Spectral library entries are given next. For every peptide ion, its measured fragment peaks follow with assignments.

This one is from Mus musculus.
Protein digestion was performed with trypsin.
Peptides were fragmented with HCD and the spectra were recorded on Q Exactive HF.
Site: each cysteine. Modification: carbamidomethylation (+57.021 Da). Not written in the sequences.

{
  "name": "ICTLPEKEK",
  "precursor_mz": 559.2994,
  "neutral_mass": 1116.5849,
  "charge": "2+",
  "ms2": [[147.113, 12, "y1"], [155.118, 4], [157.098, 4], [157.133, 7], [171.077, 3], [173.129, 5], [175.119, 11], [183.114, 3], [186.125, 2], [226.121, 3], [227.103, 9, "int(PE)"], [233.944, 3], [234.092, 4, "int(CT-CO)"], [240.135, 6], [244.076, 5, "int(CT-H2O)"], [246.128, 13, "a2"], [246.157, 4], [257.096, 12], [258.146, 5, "y2-H2O"], [262.086, 10, "int(CT)"], [266.152, 3], [274.122, 32, "b2"], [276.157, 4, "y2"], [283.143, 3], [284.162, 13], [286.150, 4], [303.203, 6], [304.163, 3], [304.207, 8], [312.158, 5], [313.159, 7], [314.161, 10], [315.677, 2, "y5++"], [328.685, 3], [330.223, 3], [331.144, 4], [342.168, 3], [347.177, 2, "a3"], [355.146, 2], [355.197, 24, "int(PEK)"], [357.160, 17, "b3-H2O"], [366.224, 2], [367.226, 4], [374.653, 4], [375.169, 18, "b3"], [383.231, 3], [383.659, 4], [384.233, 4], [385.235, 9], [386.243, 3, "y3-H2O"], [389.658, 4], [398.664, 3], [403.232, 2], [404.250, 15, "y3"], [409.672, 5], [413.228, 4], [413.738, 4, "y7-H2O++"], [429.024, 2], [438.670, 2], [439.738, 3], [443.675, 3], [452.681, 4], [466.235, 4], [468.189, 3], [483.679, 3], [484.242, 12, "int(PEKE)"], [489.180, 5], [493.745, 5], [495.679, 2], [498.182, 5], [502.254, 3], [502.758, 26, "y8++"], [504.183, 5], [504.688, 6], [513.192, 4], [513.689, 5], [516.317, 2], [533.299, 4, "y4"], [534.687, 3], [535.184, 3], [541.322, 8], [544.195, 3], [549.693, 4], [585.339, 4], [601.270, 2], [603.349, 2], [612.335, 6, "y5-H2O"], [630.347, 100, "y5"], [660.375, 3], [698.370, 6], [743.431, 23, "y6"], [773.385, 5], [818.348, 22], [844.479, 66, "y7"], [844.685, 2], [858.409, 4], [878.469, 3], [986.511, 3], [987.499, 3], [1004.508, 37, "y8"]]
}
Posterior probability: 99%

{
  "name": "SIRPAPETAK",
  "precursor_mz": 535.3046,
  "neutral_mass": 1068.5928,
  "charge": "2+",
  "ms2": [[141.103, 6, "int(PA-CO)"], [145.097, 4, "int(TA-CO)"], [147.113, 100, "y1"], [149.045, 7], [157.061, 3], [161.038, 8], [167.056, 6], [169.098, 7, "int(PA)"], [173.094, 3, "int(TA)"], [173.128, 50, "a2"], [175.119, 26], [178.064, 54], [180.061, 4], [199.108, 3, "int(PE-CO)"], [200.139, 10, "y2-H2O"], [201.123, 19, "b2"], [204.081, 7], [213.033, 6], [218.150, 52, "y2"], [221.086, 7], [225.044, 5], [227.103, 5, "int(PE)"], [230.060, 7], [239.093, 9], [241.093, 5], [262.141, 4], [281.054, 7], [287.136, 4], [293.074, 4], [294.149, 4], [299.060, 14], [304.045, 4], [304.164, 9], [310.139, 9], [311.687, 12, "b6++"], [317.093, 4], [319.197, 35, "y3"], [321.069, 12], [321.178, 7], [323.066, 5], [329.230, 3, "a3"], [340.200, 3, "b3-NH3"], [357.225, 36, "b3"], [362.212, 4], [376.207, 11, "b7++"], [400.208, 3], [403.228, 9], [408.723, 3], [415.039, 6], [417.727, 14, "b8-H2O++"], [426.226, 3], [426.733, 12, "b8++"], [434.729, 18], [454.279, 3, "b4"], [471.297, 16], [478.232, 3], [497.321, 6, "a5"], [508.292, 3, "b5-NH3"], [513.289, 8], [516.309, 7], [517.309, 9], [517.792, 4], [525.314, 51, "b5"], [525.728, 7], [526.305, 32], [526.799, 21], [527.290, 4], [545.294, 17, "y5"], [603.347, 8], [604.350, 9], [660.369, 24], [695.371, 4, "y7-H2O"], [700.369, 7], [713.384, 30, "y7"], [723.416, 21, "a7"], [730.393, 5], [747.402, 46], [748.401, 83], [751.409, 96, "b7"], [764.338, 4], [771.398, 8], [772.412, 4], [799.407, 3], [808.436, 16], [824.460, 23, "a8"], [834.449, 24, "b8-H2O"], [851.479, 9, "y8-H2O"], [852.458, 69, "b8"], [868.454, 9], [869.469, 8], [870.484, 4], [879.475, 9], [891.405, 3], [895.500, 59, "a9"], [905.496, 6], [907.437, 5], [908.432, 23], [923.495, 59, "b9"], [940.529, 6], [941.506, 16]]
}
Posterior probability: 99%

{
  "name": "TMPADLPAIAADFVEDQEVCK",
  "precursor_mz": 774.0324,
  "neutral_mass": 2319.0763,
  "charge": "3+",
  "ms2": [[141.102, 5, "int(PA-CO)"], [143.081, 8, "int(AA)"], [147.113, 19, "y1"], [157.097, 71], [169.097, 16, "int(PA)"], [185.129, 4, "int(AI)"], [186.125, 3], [187.072, 3, "int(AD)"], [201.124, 4, "int(DL-CO)"], [205.101, 81, "a2"], [219.149, 10, "int(FV-CO)"], [229.119, 6, "int(DL)"], [233.095, 31, "b2"], [235.108, 9, "int(DF-CO)"], [244.093, 5, "int(DQ)"], [247.145, 4, "int(FV)"], [258.109, 30, "int(QE)"], [260.107, 4, "int(VC)"], [263.103, 7, "int(DF)"], [282.181, 14, "int(LPA)"], [284.124, 56, "int(PAD)"], [289.133, 7, "y2-H2O"], [290.118, 4, "y2-NH3"], [307.143, 74, "y2"], [334.140, 5, "int(ADF)"], [339.695, 14], [344.152, 3], [353.219, 9, "int(PAIA)"], [355.122, 6], [362.171, 3, "int(DFV)"], [363.680, 4], [369.213, 21], [371.193, 6, "int(IAAD)"], [373.135, 10, "int(EDQ)"], [375.213, 27], [377.184, 3], [397.208, 38, "int(PADL)"], [399.202, 4], [406.212, 30, "y3"], [410.731, 7], [424.252, 5], [433.208, 3, "int(ADFV)"], [455.742, 4], [468.244, 9], [472.205, 5, "int(VEDQ)"], [476.250, 4], [480.249, 4], [484.168, 4], [494.264, 6, "int(PADLP)"], [498.202, 4, "b5-H2O"], [502.177, 10, "int(EDQE)"], [504.244, 4], [517.240, 4, "y4-H2O"], [519.292, 5], [535.254, 18, "y4"], [537.311, 5], [539.283, 29, "int(PAIAAD)"], [547.291, 7], [553.301, 3], [565.298, 46, "int(PADLPA)"], [601.238, 10], [611.286, 11, "b6-H2O"], [629.294, 15, "b6"], [645.306, 4, "y5-H2O"], [646.287, 13, "y5-NH3"], [650.388, 9], [652.371, 3], [660.374, 4], [663.314, 21, "y5"], [678.382, 40], [686.351, 5], [721.416, 4], [748.316, 4], [749.425, 21], [761.317, 3, "y6-NH3"], [778.340, 45, "y6"], [780.341, 6], [785.418, 3], [797.386, 17, "b8"], [820.461, 7], [863.352, 4], [889.365, 11, "y7-H2O"], [892.457, 4, "b9-H2O"], [907.382, 100, "y7"], [910.474, 10, "b9"], [935.485, 38], [989.442, 4], [1005.424, 3], [1006.451, 56, "y8"], [1082.551, 13], [1153.519, 26, "y9"], [1155.509, 5], [1167.576, 5, "b12"], [1250.546, 4, "y10-H2O"], [1268.545, 29, "y10"], [1339.588, 21, "y11"], [1410.625, 19, "y12"], [1523.701, 5, "y13"], [1691.809, 15, "y15"], [1693.754, 7]]
}
Posterior probability: 99%